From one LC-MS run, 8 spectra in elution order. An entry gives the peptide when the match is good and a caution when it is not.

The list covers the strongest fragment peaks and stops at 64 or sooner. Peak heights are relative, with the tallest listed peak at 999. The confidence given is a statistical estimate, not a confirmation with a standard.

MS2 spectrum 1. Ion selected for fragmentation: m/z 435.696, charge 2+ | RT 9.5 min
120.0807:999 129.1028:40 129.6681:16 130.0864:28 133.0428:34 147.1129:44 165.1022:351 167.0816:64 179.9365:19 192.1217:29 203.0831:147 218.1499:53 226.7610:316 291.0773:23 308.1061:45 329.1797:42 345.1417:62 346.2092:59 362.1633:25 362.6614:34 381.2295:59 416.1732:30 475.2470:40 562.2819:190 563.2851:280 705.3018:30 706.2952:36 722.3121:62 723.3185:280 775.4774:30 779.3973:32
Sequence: FC(+57.02)SEQAK via the M+1 peak (0.99)
Modified residues: carbamidomethylation on C2
Formula: C36H56N10O13S
Bonds covered: 6 of 6
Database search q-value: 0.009
Peak labels:
mz,ion
120.08,immonium F
129.10,y1-H2O
130.09,y1-NH3
133.04,immonium C(cam)
147.11,y1
218.15,y2
308.11,b2
329.18,y3-NH3
345.14,internal SEQ
346.21,y3
475.25,y4
562.28,y5
563.29,y5 13C
722.31,y6
723.32,y6 13C

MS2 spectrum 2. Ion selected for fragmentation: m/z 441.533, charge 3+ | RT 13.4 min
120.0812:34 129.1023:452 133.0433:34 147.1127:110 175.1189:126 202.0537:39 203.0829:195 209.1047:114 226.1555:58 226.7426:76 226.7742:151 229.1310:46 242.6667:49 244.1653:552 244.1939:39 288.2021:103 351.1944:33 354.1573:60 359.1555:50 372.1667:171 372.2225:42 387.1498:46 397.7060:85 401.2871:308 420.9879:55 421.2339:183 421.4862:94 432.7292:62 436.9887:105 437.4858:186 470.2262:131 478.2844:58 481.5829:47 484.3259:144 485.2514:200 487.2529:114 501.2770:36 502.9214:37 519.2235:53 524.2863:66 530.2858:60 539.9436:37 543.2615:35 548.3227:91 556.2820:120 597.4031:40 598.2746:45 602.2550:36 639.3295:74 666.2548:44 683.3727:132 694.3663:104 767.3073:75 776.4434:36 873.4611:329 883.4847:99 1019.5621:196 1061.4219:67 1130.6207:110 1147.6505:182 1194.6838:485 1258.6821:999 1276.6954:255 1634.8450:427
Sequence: HAYIATM(+15.99)C(+57.02)DPK (0.99)
Modified residues: oxidation on M7 and carbamidomethylation on C8
Formula: C56H87N15O18S2
Bonds covered: 8 of 10
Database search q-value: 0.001
Source protein: Snake venom metalloproteinase (A0A1L8D646)
Cleavage: one end was not made by the enzyme
Peak labels:
mz,ion
129.10,y1-H2O
133.04,immonium C(cam)
147.11,y1
209.10,b2
226.16,y2-H2O
244.17,y2
354.16,b3-H2O
372.17,b3
485.25,b4
519.22,y4
556.28,b5
639.33,b6-H2O
666.25,y5
767.31,y6
1061.42,b9-H2O

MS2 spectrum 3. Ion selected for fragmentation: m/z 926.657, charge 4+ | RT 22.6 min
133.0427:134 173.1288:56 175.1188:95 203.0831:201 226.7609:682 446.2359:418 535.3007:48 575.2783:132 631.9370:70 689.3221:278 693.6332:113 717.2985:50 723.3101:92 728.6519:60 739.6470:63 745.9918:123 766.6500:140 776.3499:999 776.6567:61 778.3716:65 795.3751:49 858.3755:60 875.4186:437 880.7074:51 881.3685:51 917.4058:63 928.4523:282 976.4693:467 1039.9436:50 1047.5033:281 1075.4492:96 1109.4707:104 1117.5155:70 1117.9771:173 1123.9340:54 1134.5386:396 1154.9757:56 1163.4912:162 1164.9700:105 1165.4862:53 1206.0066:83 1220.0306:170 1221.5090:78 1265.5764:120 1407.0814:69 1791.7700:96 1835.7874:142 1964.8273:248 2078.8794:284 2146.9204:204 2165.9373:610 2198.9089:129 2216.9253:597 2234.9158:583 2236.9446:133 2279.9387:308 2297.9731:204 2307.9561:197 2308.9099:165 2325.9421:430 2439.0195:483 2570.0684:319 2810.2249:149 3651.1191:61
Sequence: LGHNLGIHNDRDSC(+57.02)SC(+57.02)GANSC(+57.02)IMSATVSNEPSSR (0.99)
Modified residues: carbamidomethylation on C14, carbamidomethylation on C16 and carbamidomethylation on C21
Formula: C144H235N51O56S4
Bonds covered: 17 of 33
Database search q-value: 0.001
Cleavage: one end was not made by the enzyme
Peak labels:
mz,ion
133.04,immonium C(cam)
175.12,y1
446.24,y4
535.30,b5
575.28,y5
631.94,b17^3+
689.32,y6
693.63,b19^3+
776.35,y7
795.38,b14^2+
875.42,y8
976.47,y9
1039.94,b19^2+
1047.50,y10
1117.52,y11-NH3
1134.54,y11
1154.98,b21-NH3^2+
1163.49,b21^2+
1220.03,b22^2+
1265.58,y12
1964.83,b18
2078.88,b19
2165.94,b20
2307.96,b21-H2O
2308.91,b21-NH3
2325.94,b21
2439.02,b22
2570.07,b23

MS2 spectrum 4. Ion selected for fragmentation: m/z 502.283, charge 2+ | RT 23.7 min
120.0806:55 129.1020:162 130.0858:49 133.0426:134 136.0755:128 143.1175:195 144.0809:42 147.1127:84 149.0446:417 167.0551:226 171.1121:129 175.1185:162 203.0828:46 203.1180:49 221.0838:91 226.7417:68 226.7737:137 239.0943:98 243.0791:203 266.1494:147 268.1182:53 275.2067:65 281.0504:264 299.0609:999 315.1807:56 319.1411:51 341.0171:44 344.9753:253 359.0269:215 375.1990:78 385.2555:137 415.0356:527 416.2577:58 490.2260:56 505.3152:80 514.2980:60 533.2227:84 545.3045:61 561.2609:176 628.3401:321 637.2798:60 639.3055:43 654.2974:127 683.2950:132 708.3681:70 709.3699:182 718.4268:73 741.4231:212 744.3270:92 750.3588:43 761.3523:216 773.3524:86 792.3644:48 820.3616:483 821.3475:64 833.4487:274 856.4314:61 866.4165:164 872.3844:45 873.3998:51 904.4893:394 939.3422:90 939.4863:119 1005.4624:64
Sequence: VADNVMVKK (0.90)
Modified residues: none
Formula: C43H78N12O13S
Bonds covered: 6 of 8
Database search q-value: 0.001
Cleavage: one end was not made by the enzyme
Peak labels:
mz,ion
129.10,y1-H2O
130.09,y1-NH3
143.12,a2
147.11,y1
171.11,b2
275.21,y2
505.32,y4
718.43,y6
833.45,y7
904.49,y8

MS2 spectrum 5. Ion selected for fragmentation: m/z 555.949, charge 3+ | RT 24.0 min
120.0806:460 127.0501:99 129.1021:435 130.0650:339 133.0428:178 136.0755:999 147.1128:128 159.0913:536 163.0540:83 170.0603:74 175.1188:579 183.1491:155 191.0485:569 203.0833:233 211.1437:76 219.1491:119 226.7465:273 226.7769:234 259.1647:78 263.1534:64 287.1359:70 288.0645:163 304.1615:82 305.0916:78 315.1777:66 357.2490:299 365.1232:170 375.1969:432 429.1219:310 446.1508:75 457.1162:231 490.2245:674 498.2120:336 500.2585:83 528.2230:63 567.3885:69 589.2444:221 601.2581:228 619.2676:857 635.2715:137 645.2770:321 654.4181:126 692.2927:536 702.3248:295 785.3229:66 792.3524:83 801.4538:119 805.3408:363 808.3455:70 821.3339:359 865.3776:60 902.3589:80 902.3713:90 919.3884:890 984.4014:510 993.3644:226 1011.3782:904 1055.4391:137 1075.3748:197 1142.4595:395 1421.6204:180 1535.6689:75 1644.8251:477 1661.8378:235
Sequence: KC(+57.02)GENIYM(+15.99)SPIPLK (0.90)
Modified residues: carbamidomethylation on C2 and oxidation on M8
Formula: C73H120N18O22S2
Bonds covered: 7 of 13
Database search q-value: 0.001
Source protein: BATXCRISP1 (A0A1L8D673)
Cleavage: one end was not made by the enzyme
Peak labels:
mz,ion
129.10,y1-H2O
133.04,immonium C(cam)
136.08,immonium Y
147.11,y1
357.25,y3
567.39,y5
589.24,b5
654.42,y6
702.32,b6
801.45,y7

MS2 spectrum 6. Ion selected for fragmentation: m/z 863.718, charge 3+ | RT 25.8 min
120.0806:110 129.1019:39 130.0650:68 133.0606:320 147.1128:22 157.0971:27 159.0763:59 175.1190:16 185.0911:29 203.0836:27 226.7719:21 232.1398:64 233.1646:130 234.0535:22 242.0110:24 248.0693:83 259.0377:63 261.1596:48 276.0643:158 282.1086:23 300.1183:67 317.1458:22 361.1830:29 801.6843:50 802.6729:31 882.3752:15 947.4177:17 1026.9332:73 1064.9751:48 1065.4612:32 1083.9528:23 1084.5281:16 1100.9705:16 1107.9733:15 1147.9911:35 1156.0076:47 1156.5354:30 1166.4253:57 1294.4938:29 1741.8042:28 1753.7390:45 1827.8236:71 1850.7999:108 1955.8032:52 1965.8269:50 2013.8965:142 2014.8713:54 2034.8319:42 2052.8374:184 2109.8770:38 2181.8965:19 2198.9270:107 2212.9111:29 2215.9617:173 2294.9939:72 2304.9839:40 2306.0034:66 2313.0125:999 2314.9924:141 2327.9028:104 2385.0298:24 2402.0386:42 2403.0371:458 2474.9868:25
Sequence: VSPPVC(+57.02)GNELLEKGEEC(+57.02)DC(+57.02)GSPR (0.50)
Peak labels:
mz,ion
175.12,y1
801.68,y21^3+
1166.43,y10
2013.90,b18
2109.88,y18
2212.91,b20-H2O
2306.00,y20
2385.03,y21-H2O
2403.04,y21

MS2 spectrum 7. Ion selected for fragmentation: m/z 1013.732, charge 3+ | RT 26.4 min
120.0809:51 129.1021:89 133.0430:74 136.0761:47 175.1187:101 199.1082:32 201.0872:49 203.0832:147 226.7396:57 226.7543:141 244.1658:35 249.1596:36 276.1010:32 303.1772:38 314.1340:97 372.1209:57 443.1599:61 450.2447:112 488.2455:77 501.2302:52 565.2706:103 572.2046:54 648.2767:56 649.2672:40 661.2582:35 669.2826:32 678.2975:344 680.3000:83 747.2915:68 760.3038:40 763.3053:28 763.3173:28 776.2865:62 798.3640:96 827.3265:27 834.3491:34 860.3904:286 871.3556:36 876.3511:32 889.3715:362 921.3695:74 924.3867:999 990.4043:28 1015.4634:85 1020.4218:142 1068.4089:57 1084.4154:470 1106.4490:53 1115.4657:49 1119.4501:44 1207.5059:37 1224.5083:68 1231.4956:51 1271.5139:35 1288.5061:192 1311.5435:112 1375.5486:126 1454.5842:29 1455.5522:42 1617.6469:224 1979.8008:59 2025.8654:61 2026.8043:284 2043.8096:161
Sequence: TAKDDC(+57.02)DLPESC(+57.02)TGQ(+0.98)SGFC(+57.02)PMDDFQR via the M+1 peak (0.70) or TAKDDC(+57.02)DLPESC(+57.02)TGQSGFC(+57.02)PMDDFQR via the M+2 peak (0.10)
Deamidation and a 13C precursor both add about 1 Da.
Peak labels for the first candidate:
mz,ion
120.08,immonium F
133.04,immonium C(cam)
175.12,y1
303.18,y2
450.24,y3
565.27,y4
680.30,y5
747.29,b13^2+
1068.41,y8

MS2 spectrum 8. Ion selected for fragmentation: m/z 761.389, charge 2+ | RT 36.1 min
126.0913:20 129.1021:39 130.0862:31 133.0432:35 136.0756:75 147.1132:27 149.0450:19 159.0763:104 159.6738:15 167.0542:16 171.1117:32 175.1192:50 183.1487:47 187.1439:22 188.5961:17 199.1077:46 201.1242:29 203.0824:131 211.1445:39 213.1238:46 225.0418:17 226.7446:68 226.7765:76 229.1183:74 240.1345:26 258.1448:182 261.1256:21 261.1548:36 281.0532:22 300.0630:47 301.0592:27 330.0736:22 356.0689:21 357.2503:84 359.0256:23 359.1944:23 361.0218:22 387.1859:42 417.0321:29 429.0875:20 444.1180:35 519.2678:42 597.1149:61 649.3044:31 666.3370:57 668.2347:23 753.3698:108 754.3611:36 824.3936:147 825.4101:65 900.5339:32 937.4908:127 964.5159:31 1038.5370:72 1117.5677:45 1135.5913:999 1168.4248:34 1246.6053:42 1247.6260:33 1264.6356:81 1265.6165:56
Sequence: SAVEPTLASFGTWR (0.99)
Modified residues: none
Formula: C69H104N18O21
Bonds covered: 9 of 13
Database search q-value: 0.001
Cleavage: one end was not made by the enzyme
Peak labels:
mz,ion
159.08,b2
171.11,internal AV
175.12,y1
199.11,internal PT
201.12,internal VE-CO
229.12,internal VE
240.13,b3-H2O
258.14,b3
359.19,a4
387.19,b4
519.27,y4
649.30,y5-NH3
666.34,y5
753.37,y6
937.49,y8
1038.54,y9
1135.59,y10
1264.64,y11

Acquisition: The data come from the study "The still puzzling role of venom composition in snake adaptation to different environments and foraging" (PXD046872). Pooled venom per species (30 µg) reduced, alkylated, FASP trypsin digestion, StageTip C18 desalting; 100 ng injected in triplicate on PepMap Neo C18 nanoLC, Orbitrap Exploris 480, positive DDA top-20 HCD. Experimental condition: material: venom (pooled per species); extract: in-solution tryptic digest (FASP); setting: wild-caught, Amazon rainforest. Protease used: trypsin. What were the spectra measured on? Orbitrap Exploris 480.